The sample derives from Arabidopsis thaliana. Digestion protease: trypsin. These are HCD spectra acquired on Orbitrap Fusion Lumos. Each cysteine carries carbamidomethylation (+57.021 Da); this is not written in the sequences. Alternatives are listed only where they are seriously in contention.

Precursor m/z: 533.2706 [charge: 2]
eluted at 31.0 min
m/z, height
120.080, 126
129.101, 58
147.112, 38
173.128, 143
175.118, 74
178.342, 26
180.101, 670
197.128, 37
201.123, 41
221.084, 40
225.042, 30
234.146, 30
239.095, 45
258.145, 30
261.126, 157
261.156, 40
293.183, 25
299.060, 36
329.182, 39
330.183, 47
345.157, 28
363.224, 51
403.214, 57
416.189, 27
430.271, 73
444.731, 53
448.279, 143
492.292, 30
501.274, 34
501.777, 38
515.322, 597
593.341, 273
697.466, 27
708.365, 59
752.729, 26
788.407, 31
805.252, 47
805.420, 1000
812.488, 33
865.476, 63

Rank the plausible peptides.
IM[+15.9949]PDTGFIR (prob. 98%)

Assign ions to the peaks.
y1 175.118, y4 492.292, y5 593.341, y6 708.365, y7 805.420, y7++ 403.214, b2 261.126, b2-CH4SO 197.128, a3 330.183, precursor-CH4SO++ 501.274, immonium F 120.080, precursor-CH4SO++ iso1 501.777

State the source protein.
Ribonuclease J (RNJ, Q84W56), residues 154 to 162; the same sequence is also encoded elsewhere (other genes: 1).